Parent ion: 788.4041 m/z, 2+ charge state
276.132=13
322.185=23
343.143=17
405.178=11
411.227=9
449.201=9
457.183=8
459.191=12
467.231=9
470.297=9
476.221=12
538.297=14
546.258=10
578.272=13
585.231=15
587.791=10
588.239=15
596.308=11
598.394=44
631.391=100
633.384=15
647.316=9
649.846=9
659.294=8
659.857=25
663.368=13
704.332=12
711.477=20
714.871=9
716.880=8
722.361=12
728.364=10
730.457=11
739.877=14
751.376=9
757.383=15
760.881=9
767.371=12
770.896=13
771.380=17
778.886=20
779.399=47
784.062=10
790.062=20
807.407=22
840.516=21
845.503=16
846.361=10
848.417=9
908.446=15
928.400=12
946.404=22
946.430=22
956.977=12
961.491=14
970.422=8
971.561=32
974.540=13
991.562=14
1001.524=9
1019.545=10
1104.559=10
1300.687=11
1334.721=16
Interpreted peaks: 598.394 (y6); 711.477 (y7 +L); 840.516 (y8 +E); 971.561 (y9 +M); 1300.687 (y12 +EAE); 714.871 (y13++ +Q); 276.132 (b2 +FQ); 405.178 (b3 +E); 476.221 (b4 +A); 459.191 (b4-NH3); 588.239 (b5-NH3); 779.399 (parent-H2O++)
Ranking: {"FQEAEMELPIALGK": 0.99}
Molecular formula: C71H114N16O22S | Explained intensity: 24% | Cleavages seen: 8 of 13 | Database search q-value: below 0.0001 | Neutral mass: 1574.794 Da | Residues the ladder does not order: P9-K14

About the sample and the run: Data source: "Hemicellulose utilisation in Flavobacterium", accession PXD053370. Sample from Flavobacterium sp. F52. Protease for the digest: trypsin. Note that the instrument was Orbitrap Fusion.